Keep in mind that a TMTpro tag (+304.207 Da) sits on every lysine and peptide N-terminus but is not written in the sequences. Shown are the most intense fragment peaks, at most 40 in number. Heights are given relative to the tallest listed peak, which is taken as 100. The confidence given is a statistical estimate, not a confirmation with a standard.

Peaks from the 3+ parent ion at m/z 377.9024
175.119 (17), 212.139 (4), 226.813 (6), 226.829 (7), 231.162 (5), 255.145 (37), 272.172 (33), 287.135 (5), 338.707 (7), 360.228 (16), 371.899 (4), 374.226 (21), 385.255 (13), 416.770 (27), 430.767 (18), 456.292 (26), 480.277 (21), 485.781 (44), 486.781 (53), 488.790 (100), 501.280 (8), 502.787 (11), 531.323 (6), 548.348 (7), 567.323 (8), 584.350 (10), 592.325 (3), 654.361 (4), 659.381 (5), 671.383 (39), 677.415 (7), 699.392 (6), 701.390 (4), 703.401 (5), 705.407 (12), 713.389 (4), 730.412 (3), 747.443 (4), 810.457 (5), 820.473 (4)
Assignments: 175.119 y1+ +R; 272.172 y2+ +P; 385.255 y3+ +I; 456.292 y4+ +A; 584.350 y5+ +Q; 671.383 y6+ +S; 231.162 b1++ +R; 548.348 b2+ +S; 338.707 b3++ +Q; 747.443 b4+ +A; 374.226 b4++; 430.767 b5++ +I; 255.145 y2-NH3+; 567.323 y5-NH3+; 654.361 y6-NH3+; 531.323 b2-NH3+; 659.381 b3-NH3+; 730.412 b4-NH3+; 371.899 precursor-H2O+++; 287.135 internal-SQA
Peptide: RSQAIPR, 0.99
Modified residues: only the fixed ones
Monoisotopic mass: 1130.6845 Da
Precursor error: +0.8 ppm
Intensity explained: 44%
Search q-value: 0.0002
Neutral mass: 1130.685 Da

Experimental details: For digestion, trypsin was used. Instrument = Orbitrap Fusion Lumos.